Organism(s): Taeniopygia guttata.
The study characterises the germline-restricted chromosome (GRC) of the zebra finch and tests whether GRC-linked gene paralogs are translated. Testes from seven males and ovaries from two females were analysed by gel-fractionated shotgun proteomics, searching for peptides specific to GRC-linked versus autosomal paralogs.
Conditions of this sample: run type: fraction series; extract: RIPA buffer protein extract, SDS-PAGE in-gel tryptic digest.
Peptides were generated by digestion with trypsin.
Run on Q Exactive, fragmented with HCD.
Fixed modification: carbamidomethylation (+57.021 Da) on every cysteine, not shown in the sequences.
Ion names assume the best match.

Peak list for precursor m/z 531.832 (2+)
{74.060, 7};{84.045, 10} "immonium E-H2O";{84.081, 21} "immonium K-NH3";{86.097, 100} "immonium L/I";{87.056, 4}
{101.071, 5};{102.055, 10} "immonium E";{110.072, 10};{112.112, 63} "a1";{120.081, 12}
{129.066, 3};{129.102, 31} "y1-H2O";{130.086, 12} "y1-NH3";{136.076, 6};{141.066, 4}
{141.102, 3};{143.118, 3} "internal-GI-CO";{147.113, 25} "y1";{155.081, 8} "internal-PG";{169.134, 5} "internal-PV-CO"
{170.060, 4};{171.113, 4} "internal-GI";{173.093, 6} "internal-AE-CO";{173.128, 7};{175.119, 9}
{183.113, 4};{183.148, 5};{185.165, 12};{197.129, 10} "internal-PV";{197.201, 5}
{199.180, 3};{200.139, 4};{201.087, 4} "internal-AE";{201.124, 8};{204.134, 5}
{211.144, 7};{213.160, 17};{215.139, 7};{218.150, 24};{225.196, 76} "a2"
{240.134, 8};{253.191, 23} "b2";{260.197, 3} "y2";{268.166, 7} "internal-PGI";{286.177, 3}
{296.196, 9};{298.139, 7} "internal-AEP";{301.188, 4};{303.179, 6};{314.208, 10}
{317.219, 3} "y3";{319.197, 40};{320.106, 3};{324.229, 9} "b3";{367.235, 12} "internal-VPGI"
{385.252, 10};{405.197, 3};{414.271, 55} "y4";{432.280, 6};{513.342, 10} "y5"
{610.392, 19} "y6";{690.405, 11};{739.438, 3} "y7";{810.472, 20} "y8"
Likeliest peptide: [Delta:H(2)C(2)]-LLAEPVPGIK - fairly high, 85% or none of these - very low, 15%
Share of listed intensity explained: 66%; Cleavages seen: 8 of 9; Neutral mass: 1061.649 Da